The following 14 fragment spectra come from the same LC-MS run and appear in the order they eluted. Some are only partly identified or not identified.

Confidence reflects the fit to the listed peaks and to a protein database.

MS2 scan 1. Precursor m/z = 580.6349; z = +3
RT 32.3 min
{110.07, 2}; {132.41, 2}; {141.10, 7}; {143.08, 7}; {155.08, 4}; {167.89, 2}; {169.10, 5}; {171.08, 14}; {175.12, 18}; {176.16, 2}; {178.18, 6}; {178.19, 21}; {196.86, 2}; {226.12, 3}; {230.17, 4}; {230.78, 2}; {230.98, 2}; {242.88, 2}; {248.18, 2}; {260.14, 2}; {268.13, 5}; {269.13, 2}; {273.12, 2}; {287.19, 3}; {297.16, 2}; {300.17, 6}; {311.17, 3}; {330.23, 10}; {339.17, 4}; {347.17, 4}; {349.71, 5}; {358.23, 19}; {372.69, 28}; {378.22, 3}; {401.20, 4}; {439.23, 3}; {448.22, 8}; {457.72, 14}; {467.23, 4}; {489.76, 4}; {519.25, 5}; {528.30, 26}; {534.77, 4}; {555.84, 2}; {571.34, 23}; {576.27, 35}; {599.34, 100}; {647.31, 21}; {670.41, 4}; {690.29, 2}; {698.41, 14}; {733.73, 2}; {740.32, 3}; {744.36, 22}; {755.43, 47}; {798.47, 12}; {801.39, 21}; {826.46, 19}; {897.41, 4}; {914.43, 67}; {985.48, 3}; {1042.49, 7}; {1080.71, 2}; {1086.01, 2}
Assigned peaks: y1+ 175.12, y3+ 347.17, y4+ 448.22, y5+ 519.25, y6+ 576.27, y7+ 647.31, y8+ 744.36, y8++ 372.69, y9+ 801.39, y9++ 401.20, y10+ 914.43, y10++ 457.72, y11+ 985.48, y12+ 1042.49, b1+ 287.19, b2+ 358.23, b4+ 528.30, b5+ 599.34, b6+ 698.41, b7+ 755.43, b8+ 826.46, y2-NH3+ 273.12, y10-NH3+ 897.41, a2+ 330.23, a5+ 571.34, a6+ 670.41, a8+ 798.47, internal PA-CO 141.10, internal P[Oxidation]G-CO 143.08, internal GP 155.08, internal PA 169.10, internal P[Oxidation]G 171.08, internal GPA 226.12, internal P[Oxidation]GP 268.13, internal PAGA 297.16, internal AP[Oxidation]GP 339.17, internal P[Oxidation]GPAGA 467.23, tag ion 230.17
Leading candidate: [TMT6plex]-GAP[Oxidation]GAVGAP[Oxidation]GPAGATGDR - 0.75

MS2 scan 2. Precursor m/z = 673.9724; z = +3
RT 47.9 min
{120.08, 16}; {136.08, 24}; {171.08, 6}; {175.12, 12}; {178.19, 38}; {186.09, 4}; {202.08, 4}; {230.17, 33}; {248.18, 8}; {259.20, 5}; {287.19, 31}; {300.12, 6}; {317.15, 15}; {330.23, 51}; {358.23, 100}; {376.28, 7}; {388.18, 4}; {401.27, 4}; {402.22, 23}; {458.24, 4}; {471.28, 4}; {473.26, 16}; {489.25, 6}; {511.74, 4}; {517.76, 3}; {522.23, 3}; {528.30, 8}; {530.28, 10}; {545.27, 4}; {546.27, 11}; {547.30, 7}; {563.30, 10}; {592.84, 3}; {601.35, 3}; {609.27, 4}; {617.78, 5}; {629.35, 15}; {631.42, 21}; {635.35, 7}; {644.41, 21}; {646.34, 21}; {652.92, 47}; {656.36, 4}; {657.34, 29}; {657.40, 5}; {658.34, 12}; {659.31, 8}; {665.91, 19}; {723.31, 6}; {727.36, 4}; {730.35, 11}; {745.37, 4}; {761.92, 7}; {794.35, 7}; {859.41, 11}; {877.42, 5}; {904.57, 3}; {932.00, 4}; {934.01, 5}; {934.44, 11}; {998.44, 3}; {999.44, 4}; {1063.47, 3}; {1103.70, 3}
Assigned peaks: y1+ 175.12, y4+ 522.23, y5+ 609.27, y6+ 723.31, y7+ 794.35, y9+ 998.44, b1+ 287.19, b2+ 402.22, b3+ 473.26, b4+ 530.28, b5+ 658.34, b6+ 745.37, b7+ 859.41, y4-CH4SO+ 458.24, y5-CH4SO+ 545.27, y6-CH4SO+ 659.31, y7-CH4SO+ 730.35, y8-CH4SO+ 877.42, y9-CH4SO+ 934.44, b6-H2O+ 727.36, a1+ 259.20, imm F 120.08, imm Y 136.08, tag ion 230.17
Leading candidate: [TMT6plex]-GN[Deamidated]AGQSNYGFANSAM[Oxidation]ER - 0.99
Calculated mass: 2018.8955 Da | Mass error: -0.1 ppm | Share of listed intensity explained: 34% | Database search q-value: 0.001 | Species: Homo sapiens | Residues whose order the peaks leave open: G9-F10, A14-E16

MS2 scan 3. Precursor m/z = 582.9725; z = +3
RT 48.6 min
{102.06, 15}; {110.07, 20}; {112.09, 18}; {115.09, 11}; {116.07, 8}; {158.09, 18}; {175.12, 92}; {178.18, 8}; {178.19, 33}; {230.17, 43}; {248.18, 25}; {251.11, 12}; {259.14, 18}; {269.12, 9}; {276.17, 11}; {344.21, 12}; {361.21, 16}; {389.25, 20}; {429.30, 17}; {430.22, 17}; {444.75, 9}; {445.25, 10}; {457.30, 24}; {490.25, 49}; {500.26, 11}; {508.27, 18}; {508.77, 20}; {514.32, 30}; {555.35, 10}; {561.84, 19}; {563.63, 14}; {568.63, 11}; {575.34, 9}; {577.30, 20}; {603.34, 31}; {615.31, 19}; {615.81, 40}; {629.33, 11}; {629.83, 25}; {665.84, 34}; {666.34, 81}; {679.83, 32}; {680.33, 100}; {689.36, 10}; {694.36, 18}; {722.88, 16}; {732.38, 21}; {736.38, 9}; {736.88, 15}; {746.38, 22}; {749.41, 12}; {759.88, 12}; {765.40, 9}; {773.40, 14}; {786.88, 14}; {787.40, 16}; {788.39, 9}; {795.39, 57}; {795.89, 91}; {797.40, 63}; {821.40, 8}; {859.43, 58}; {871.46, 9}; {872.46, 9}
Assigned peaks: y1+ 175.12, y2+ 276.17, y3+ 389.25, y6+ 689.36, y7+ 746.38, y8+ 859.43, y8++ 430.22, y9++ 508.27, y11++ 629.33, b1+ 361.21, b2+ 490.25, b3+ 603.34, b4+ 732.38, b5++ 444.75, b9++ 615.31, b10++ 679.83, b11++ 736.38, y1-NH3+ 158.09, y2-NH3+ 259.14, b5-NH3+ 871.46, a3+ 575.34, imm E 102.06, imm R-NH3 112.09, tag ion 230.17, b5++ 13C 445.25, y9++ 13C 508.77, b11++ 13C 736.88, b5-NH3+ 13C 872.46
Leading candidate: [TMT6plex]-MELERP[Oxidation]GGNEITR - 0.90
Calculated mass: 1745.8933 Da | Mass error: +1.3 ppm | Share of listed intensity explained: 41% | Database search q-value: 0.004 | Species: Homo sapiens | Residues whose order the peaks leave open: G8-N9

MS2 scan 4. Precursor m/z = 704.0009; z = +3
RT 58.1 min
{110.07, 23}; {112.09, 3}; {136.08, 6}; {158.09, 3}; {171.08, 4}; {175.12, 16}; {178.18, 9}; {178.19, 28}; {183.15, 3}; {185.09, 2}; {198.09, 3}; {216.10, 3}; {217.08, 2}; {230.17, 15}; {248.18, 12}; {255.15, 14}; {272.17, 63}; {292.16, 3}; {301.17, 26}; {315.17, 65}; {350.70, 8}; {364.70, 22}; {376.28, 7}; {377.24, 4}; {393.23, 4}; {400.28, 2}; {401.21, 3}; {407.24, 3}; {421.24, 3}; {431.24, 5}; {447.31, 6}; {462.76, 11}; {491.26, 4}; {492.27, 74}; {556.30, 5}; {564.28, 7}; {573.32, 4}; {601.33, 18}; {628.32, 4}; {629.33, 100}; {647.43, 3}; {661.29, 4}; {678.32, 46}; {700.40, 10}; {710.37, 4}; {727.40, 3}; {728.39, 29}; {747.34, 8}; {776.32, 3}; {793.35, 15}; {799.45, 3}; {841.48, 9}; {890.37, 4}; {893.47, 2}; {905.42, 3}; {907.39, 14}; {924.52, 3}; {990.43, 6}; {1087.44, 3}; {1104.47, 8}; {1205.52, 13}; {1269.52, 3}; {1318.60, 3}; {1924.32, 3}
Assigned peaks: y1+ 175.12, y2+ 272.17, y3+ 401.21, y4+ 564.28, y5+ 678.32, y6+ 793.35, y7+ 907.39, y10+ 1269.52, b1+ 377.24, b2+ 492.27, b3+ 629.33, b3++ 315.17, b4+ 728.39, b4++ 364.70, b5+ 841.48, b5++ 421.24, y1-NH3+ 158.09, y2-NH3+ 255.15, y5-NH3+ 661.29, y6-NH3+ 776.32, y7-NH3+ 890.37, y8-CH4SO+ 990.43, y9-CH4SO+ 1104.47, y10-CH4SO+ 1205.52, y11-CH4SO+ 1318.60, b6-H2O+ 924.52, b6-H2O++ 462.76, a3+ 601.33, a4+ 700.40, internal TN-H2O 198.09, internal TN 216.10, imm H 110.07, imm R-NH3 112.09, imm Y 136.08, tag ion 230.17
Leading candidate: [TMT6plex]-FDHVITNM[Oxidation]NN[Deamidated]NYEPR - 0.99
Calculated mass: 2108.9788 Da | Mass error: +1.0 ppm | Share of listed intensity explained: 78% | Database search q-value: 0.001 | Species: Homo sapiens | Residues whose order the peaks leave open: T6-M8

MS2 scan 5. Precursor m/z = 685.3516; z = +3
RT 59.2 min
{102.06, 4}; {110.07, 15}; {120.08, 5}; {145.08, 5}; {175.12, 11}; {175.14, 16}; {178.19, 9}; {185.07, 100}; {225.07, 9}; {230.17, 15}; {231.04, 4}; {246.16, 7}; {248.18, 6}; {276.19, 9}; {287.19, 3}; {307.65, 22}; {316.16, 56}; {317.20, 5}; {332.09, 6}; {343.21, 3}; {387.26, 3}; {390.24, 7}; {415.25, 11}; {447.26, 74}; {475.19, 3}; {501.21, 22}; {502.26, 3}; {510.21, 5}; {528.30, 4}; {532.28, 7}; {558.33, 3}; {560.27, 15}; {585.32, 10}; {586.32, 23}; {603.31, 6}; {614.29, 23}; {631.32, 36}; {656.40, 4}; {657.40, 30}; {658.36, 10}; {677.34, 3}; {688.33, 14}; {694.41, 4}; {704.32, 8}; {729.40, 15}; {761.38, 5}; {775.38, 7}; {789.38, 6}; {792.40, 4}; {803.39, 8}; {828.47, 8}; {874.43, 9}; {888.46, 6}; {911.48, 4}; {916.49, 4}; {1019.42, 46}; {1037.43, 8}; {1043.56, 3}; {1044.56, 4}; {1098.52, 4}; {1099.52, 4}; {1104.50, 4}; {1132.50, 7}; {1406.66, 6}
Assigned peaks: y1+ 175.12, y2+ 246.16, y6+ 704.32, y7+ 803.39, y8+ 874.43, y10+ 1098.52, b1+ 287.19, b4+ 658.36, b5+ 729.40, b6+ 828.47, b8+ 1043.56, imm E 102.06, imm H 110.07, tag ion 230.17, b8+ 13C 1044.56, y10+ 13C 1099.52
Leading candidate: [TMT6plex]-GIEQ[Deamidated]AVQSHAVAEEEAR - 0.85
Calculated mass: 2053.0279 Da | Mass error: +2.5 ppm | Share of listed intensity explained: 16% | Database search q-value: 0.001 | Species: Homo sapiens | Residues whose order the peaks leave open: I2-Q4, A12-E15

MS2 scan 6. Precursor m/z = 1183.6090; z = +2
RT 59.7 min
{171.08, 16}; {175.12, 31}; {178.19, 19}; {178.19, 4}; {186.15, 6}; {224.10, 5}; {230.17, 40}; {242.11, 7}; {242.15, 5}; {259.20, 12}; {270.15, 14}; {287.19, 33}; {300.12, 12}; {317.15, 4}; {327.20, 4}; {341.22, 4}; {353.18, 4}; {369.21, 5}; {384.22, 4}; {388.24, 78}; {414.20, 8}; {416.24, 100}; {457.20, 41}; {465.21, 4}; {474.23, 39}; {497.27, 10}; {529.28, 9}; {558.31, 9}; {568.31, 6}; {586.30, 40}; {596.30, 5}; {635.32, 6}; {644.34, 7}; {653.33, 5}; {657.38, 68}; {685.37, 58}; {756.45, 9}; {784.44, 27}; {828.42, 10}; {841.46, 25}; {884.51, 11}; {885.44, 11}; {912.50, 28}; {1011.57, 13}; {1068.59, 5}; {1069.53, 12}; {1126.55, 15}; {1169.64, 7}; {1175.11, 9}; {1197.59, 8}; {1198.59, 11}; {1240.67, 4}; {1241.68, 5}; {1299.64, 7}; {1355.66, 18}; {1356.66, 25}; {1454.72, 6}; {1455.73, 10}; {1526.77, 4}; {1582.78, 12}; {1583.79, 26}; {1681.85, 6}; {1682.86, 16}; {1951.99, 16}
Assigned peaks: y1+ 175.12, y4+ 474.23, y6+ 644.34, y8+ 828.42, y9+ 885.44, y11+ 1069.53, y12+ 1126.55, y13+ 1197.59, y15+ 1355.66, y16+ 1454.72, y18+ 1582.78, y19+ 1681.85, b1+ 287.19, b2+ 416.24, b3+ 529.28, b4+ 586.30, b5+ 685.37, b6+ 784.44, b7+ 841.46, b8+ 912.50, b9+ 1011.57, b10+ 1068.59, b11+ 1169.64, b12+ 1240.67, y4-NH3+ 457.20, a1+ 259.20, a2+ 388.24, a4+ 558.31, a5+ 657.38, a6+ 756.45, a8+ 884.51, p-NH3++ 1175.11, internal P[Oxidation]G 171.08, internal GPS-H2O 224.10, internal GPS 242.11, internal P[Oxidation]GV 270.15, internal EP[Oxidation]G 300.12, internal VVGA 327.20, internal P[Oxidation]GVV 369.21, internal P[Oxidation]GVVGA 497.27, tag ion 230.17, y13+ 13C 1198.59, b12+ 13C 1241.68, y15+ 13C 1356.66
Leading candidate: [TMT6plex]-GEP[Oxidation]GVVGAVGTAGPSGPSGLP[Oxidation]GER - 0.75

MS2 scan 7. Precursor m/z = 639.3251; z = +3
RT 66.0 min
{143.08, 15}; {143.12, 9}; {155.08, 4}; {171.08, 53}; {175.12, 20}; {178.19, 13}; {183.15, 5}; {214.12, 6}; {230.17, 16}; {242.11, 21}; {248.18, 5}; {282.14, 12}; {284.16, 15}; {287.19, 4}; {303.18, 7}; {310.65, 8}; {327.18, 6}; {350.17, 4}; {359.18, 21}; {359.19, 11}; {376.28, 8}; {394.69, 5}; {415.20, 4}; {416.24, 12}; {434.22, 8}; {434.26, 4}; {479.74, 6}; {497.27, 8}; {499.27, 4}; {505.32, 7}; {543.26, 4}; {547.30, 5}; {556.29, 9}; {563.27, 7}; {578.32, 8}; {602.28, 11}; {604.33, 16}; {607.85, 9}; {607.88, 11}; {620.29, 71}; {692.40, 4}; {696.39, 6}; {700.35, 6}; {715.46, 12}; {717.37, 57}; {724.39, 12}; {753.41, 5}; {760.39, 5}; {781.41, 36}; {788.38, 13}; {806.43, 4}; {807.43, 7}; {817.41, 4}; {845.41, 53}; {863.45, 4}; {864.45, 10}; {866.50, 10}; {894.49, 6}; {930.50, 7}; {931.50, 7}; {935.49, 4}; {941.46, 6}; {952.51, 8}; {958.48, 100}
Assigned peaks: y1+ 175.12, y3+ 303.18, y4+ 434.22, y5+ 547.30, y6+ 604.33, y7+ 717.37, y7++ 359.19, y10++ 479.74, b1+ 287.19, b2+ 416.24, b3+ 563.27, b4+ 620.29, b6+ 788.38, b7+ 845.41, b8+ 958.48, y7-NH3+ 700.35, y10-NH3+ 941.46, b3-CH4SO+ 499.27, b4-CH4SO+ 556.29, b4-H2O+ 602.28, b6-CH4SO+ 724.39, b7-CH4SO+ 781.41, b8-CH4SO+ 894.49, a6+ 760.39, a7+ 817.41, a8+ 930.50, internal P[Oxidation]G-CO 143.08, internal GP 155.08, internal P[Oxidation]G 171.08, internal P[Oxidation]GA 242.11, internal GIP[Oxidation] 284.16, internal GLMG 359.18, internal P[Oxidation]GLM 415.20, internal P[Oxidation]GLMGA 543.26, tag ion 230.17, a8+ 13C 931.50
Leading candidate: [TMT6plex]-GEM[Oxidation]GPAGIP[Oxidation]GAP[Oxidation]GLMGAR - 0.70

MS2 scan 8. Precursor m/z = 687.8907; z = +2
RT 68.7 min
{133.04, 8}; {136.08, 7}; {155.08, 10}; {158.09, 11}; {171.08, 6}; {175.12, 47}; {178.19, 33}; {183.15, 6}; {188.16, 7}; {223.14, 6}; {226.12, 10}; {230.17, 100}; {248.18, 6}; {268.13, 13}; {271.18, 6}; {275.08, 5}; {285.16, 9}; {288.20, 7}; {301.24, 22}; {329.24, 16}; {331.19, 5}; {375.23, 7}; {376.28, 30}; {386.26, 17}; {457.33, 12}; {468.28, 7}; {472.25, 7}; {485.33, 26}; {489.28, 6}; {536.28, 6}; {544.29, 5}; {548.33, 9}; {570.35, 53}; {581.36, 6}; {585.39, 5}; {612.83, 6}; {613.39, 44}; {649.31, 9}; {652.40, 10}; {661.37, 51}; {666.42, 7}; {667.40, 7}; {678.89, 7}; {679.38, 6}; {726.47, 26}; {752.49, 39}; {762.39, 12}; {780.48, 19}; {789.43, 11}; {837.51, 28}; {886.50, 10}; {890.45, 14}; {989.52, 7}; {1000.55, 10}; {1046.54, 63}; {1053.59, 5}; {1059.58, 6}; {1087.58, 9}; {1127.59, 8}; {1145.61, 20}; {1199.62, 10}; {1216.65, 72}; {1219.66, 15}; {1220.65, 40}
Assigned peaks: y1+ 175.12, y2+ 288.20, y3+ 375.23, y4+ 489.28, y5+ 649.31, y6+ 762.39, y7+ 890.45, y8+ 989.52, y9+ 1046.54, b1+ 329.24, b2+ 386.26, b3+ 485.33, b4+ 613.39, b5+ 726.47, b6+ 886.50, b7+ 1000.55, b8+ 1087.58, y1-NH3+ 158.09, y2-NH3+ 271.18, y4-NH3+ 472.25, a1+ 301.24, a3+ 457.33, a4+ 585.39, a8+ 1059.58, p-H2O++ 678.89, p-NH3++ 679.38, internal GVQ 285.16, imm C(cam) 133.04, tag ion 230.17
Leading candidate: [TMT6plex]-VGVQLC[Carbamidomethyl]NSLR - 0.99
Calculated mass: 1373.7652 Da | Mass error: +1.2 ppm | Share of listed intensity explained: 48% | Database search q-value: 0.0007 | Species: Homo sapiens | Specificity: one end was not made by the enzyme | Residues whose order the peaks leave open: none

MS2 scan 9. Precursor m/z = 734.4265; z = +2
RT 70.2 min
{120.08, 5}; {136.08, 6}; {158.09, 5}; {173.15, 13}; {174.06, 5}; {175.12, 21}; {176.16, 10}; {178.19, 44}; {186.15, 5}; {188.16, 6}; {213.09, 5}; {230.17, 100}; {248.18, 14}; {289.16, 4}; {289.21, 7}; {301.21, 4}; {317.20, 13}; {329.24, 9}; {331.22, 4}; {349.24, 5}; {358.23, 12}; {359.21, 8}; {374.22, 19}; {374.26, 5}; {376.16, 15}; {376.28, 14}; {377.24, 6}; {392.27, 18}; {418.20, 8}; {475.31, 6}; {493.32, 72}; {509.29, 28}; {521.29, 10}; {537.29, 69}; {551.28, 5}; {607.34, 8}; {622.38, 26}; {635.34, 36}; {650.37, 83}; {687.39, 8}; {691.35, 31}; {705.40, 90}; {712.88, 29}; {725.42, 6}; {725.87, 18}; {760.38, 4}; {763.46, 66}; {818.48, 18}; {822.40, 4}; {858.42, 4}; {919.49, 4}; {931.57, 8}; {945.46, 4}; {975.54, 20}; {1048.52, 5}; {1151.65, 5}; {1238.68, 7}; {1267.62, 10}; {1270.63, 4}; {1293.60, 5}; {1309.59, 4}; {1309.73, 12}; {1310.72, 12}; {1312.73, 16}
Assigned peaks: none made
Leading candidate: not identified

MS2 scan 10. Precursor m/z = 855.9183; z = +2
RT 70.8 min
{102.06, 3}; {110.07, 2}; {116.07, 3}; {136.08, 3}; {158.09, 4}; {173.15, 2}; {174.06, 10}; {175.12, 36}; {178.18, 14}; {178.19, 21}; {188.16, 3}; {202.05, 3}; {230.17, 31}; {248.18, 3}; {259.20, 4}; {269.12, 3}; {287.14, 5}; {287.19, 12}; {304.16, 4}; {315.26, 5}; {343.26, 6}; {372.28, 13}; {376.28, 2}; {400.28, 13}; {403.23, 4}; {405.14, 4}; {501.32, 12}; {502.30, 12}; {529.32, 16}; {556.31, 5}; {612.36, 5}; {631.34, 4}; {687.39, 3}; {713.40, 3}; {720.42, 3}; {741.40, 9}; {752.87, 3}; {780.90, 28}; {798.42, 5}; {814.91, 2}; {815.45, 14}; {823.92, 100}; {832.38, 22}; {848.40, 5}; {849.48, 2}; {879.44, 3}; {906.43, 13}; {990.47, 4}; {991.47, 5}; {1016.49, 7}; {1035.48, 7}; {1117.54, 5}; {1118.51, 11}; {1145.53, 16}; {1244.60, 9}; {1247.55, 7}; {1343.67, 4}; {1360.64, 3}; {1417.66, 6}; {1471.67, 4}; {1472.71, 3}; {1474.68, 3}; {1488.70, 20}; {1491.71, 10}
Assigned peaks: y1+ 175.12, y2+ 304.16, y3+ 403.23, y4+ 502.30, y5+ 631.34, y7+ 906.43, y8+ 1035.48, b1+ 287.19, b2+ 400.28, b3+ 529.32, y1-NH3+ 158.09, y2-NH3+ 287.14, y6-NH3+ 832.38, y9-CH4SO+ 1118.51, y10-CH4SO+ 1247.55, y11-CH4SO+ 1360.64, b4-CH4SO+ 612.36, b5-CH4SO+ 741.40, b6-CH4SO+ 798.42, b7-CH4SO+ 1016.49, b8-CH4SO+ 1145.53, b9-CH4SO+ 1244.60, b10-CH4SO+ 1343.67, b11-CH4SO+ 1472.71, a1+ 259.20, a2+ 372.28, a3+ 501.32, p-CH4SO++ 823.92, internal EGW[Dioxidation] 405.14, imm E 102.06, tag ion 230.17
Leading candidate: [TMT6plex]-GLEM[Oxidation]EGW[Dioxidation]EVVER - 0.90
Calculated mass: 1709.8133 Da | Mass error: +5.1 ppm | Share of listed intensity explained: 65% | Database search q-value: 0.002 | Species: Homo sapiens | Residues whose order the peaks leave open: G6-W7

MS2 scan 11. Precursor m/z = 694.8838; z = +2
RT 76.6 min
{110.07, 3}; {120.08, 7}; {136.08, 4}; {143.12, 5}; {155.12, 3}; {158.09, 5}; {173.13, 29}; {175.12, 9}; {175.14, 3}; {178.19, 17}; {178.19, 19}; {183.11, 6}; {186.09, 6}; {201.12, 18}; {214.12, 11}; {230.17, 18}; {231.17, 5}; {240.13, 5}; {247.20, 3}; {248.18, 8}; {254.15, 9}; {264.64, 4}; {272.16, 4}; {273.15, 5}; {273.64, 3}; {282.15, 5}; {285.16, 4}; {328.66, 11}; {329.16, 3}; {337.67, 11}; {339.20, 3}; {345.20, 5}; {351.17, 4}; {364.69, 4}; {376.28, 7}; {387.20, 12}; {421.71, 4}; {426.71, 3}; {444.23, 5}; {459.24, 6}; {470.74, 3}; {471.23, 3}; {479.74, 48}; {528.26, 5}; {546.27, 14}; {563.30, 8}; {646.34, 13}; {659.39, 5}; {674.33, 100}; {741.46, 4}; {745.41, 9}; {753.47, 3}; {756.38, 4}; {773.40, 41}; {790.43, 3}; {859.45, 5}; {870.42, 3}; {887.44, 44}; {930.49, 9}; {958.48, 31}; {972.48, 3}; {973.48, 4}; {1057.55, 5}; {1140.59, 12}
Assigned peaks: y2+ 231.17, b1+ 345.20, b2+ 459.24, b3+ 546.27, b4+ 674.33, b5+ 773.40, b6+ 887.44, b7+ 958.48, b8+ 1057.55, b3-H2O+ 528.26, b5-NH3+ 756.38, b6-NH3+ 870.42, b9-H2O+ 1140.59, a4+ 646.34, a5+ 745.41, a6+ 859.45, a7+ 930.49, internal NA-CO 158.09, internal VT-CO 173.13, internal VT-H2O 183.11, internal NA 186.09, internal VT 201.12, internal VN 214.12, internal AVT-H2O 254.15, internal AVT 272.16, internal VNA 285.16, tag ion 230.17
Leading candidate: [TMT6plex]-DNSQVNAVTVL - 0.99
Calculated mass: 1387.7510 Da | Mass error: +1.5 ppm | Share of listed intensity explained: 62% | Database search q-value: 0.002 | Species: Homo sapiens | Specificity: one end was not made by the enzyme | Residues whose order the peaks leave open: V10-L11

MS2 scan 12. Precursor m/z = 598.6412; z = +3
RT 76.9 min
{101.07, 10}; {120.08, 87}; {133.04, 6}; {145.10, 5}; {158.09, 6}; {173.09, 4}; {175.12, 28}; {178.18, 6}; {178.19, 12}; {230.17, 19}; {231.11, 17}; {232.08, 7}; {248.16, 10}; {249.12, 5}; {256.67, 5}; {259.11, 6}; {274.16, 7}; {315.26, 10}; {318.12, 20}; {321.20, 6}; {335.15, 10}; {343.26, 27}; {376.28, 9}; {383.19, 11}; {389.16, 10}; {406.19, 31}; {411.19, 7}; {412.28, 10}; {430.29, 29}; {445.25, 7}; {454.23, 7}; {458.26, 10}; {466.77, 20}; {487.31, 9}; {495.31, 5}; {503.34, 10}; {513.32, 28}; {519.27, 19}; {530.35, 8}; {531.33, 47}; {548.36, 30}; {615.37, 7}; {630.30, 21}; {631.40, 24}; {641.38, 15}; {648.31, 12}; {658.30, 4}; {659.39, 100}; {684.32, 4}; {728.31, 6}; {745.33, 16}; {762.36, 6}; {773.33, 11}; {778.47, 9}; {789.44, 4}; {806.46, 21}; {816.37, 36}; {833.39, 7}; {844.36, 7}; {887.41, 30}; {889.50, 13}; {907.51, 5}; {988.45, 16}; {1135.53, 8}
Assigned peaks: none made
Leading candidate: none found

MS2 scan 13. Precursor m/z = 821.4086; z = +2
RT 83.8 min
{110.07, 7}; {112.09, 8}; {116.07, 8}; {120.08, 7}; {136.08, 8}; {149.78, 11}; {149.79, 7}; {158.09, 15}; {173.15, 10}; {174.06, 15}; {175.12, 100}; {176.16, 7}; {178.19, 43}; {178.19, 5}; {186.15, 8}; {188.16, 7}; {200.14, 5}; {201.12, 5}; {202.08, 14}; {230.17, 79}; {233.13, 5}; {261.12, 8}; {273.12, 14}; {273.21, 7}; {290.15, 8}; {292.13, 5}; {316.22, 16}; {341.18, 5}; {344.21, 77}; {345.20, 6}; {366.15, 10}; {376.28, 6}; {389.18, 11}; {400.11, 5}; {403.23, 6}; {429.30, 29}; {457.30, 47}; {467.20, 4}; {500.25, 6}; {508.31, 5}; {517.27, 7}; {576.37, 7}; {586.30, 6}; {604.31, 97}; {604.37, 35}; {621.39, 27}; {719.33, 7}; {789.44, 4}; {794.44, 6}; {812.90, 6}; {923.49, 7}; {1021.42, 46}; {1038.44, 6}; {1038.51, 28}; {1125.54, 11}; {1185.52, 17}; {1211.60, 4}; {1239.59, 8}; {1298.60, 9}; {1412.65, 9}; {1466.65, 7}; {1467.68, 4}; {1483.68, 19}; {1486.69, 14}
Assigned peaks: y1+ 175.12, y2+ 290.15, y3+ 403.23, y4+ 517.27, y5+ 604.31, y6+ 719.33, y8+ 1038.44, y9+ 1185.52, y10+ 1298.60, b1+ 344.21, b2+ 457.30, b3+ 604.37, b5+ 923.49, b6+ 1038.51, b7+ 1125.54, b8+ 1239.59, y1-NH3+ 158.09, y2-NH3+ 273.12, y4-NH3+ 500.25, y5-H2O+ 586.30, y8-NH3+ 1021.42, a1+ 316.22, a2+ 429.30, a3+ 576.37, a8+ 1211.60, p-NH3++ 812.90, internal SN 202.08, internal FW[Dioxidation] 366.15, internal FW[Dioxidation]T 467.20, imm R-NH3 112.09, imm F 120.08, tag ion 230.17
Leading candidate: [TMT6plex]-NIFW[Dioxidation]TDSNLDR - 0.90
Calculated mass: 1640.7997 Da | Mass error: +1.8 ppm | Share of listed intensity explained: 71% | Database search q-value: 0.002 | Species: Homo sapiens | Residues whose order the peaks leave open: W4-T5

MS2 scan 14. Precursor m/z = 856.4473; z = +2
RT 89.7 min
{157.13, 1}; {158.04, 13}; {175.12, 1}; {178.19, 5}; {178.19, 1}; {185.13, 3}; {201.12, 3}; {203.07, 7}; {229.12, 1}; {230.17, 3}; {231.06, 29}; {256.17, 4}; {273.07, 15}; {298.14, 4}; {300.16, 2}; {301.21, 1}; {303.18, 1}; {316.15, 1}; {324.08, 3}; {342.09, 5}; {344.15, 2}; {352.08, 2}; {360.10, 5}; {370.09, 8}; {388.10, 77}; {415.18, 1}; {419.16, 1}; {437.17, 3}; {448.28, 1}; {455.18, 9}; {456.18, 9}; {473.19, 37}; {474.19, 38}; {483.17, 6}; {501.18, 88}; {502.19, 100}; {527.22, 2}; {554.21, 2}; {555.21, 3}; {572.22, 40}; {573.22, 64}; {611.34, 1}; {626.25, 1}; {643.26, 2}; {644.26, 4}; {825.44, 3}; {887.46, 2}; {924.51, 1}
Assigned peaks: y1+ 175.12, y2+ 303.18, y7+ 887.46, b1+ 301.21, b2+ 448.28, b3+ 611.34, b5+ 825.44, b6+ 924.51, tag ion 230.17
Leading candidate: [TMT6plex]-AFYVN[Deamidated]VLNEEQR - 0.60

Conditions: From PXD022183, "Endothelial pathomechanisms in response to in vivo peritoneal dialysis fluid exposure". The material is from Homo sapiens. enzyme=trypsin. MS instrument: Q Exactive | fragmentation: HCD.